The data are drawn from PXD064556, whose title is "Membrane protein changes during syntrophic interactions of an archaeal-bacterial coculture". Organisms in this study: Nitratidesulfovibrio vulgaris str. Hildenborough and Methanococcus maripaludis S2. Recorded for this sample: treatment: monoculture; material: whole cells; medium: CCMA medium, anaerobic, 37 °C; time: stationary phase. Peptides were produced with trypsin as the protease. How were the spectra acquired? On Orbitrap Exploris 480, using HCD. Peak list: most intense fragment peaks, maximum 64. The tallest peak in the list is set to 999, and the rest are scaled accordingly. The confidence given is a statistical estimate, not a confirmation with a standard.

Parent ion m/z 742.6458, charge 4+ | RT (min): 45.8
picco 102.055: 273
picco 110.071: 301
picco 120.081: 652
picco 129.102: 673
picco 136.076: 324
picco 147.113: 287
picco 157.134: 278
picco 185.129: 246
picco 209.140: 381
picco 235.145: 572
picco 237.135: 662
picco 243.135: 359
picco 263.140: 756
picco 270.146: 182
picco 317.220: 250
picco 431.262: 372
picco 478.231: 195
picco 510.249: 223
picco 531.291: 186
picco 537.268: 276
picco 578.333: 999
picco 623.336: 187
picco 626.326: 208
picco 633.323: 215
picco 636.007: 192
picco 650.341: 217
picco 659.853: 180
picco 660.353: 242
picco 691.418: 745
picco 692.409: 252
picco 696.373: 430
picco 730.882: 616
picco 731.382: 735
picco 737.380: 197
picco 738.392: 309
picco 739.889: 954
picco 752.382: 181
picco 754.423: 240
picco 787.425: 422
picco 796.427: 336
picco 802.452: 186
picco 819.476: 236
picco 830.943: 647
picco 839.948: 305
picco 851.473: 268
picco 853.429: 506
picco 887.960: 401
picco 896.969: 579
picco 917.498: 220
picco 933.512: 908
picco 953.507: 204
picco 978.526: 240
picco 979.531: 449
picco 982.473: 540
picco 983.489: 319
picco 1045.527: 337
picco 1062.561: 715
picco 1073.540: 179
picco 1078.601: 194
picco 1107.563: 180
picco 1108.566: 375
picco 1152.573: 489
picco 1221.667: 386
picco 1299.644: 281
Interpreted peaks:
147.113 y1
317.220 y3
431.262 y4
578.333 y5
691.418 y6
819.476 y7
933.512 y8
1062.561 y9
853.429 y15++
1107.563 y20++
237.135 b2
626.326 b5
754.423 b6
851.473 b7
1078.601 b9
696.373 b12++
739.889 b13++
796.427 b14++
531.291 b14+++
839.948 b15++
896.969 b16++
953.507 b17++
636.007 b17+++
129.102 y1-H2O
802.452 y7-NH3
1045.527 y9-NH3
623.336 b11-NH3++
730.882 b13-H2O++
731.382 b13-NH3++
787.425 b14-H2O++
830.943 b15-H2O++
887.960 b16-H2O++
209.140 a2
738.392 prec-NH3++++
243.135 int(IE)
102.055 imm(E)
110.071 imm(H)
120.081 imm(F)
Proposed peptide: HVIEFKPLNPSESISNLENQIFNGLK
Est. probability: 0.99
PTMs: none; Molecular formula: C134H211N35O41; Mass error: +1.3 ppm; Share of listed intensity explained: 67%; Bond coverage: 19 of 25; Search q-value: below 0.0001; Order not fixed by the main ion series: H1-V2, I3-F5, L8-N9, P10-S11, G24-L25
Likely co-fragmented peptide: YVIEGALSIKDQF, 2+, precursor 741.90. Ions: b2 263.140, y4 537.268, b6 633.323, y6 737.380, y9 978.526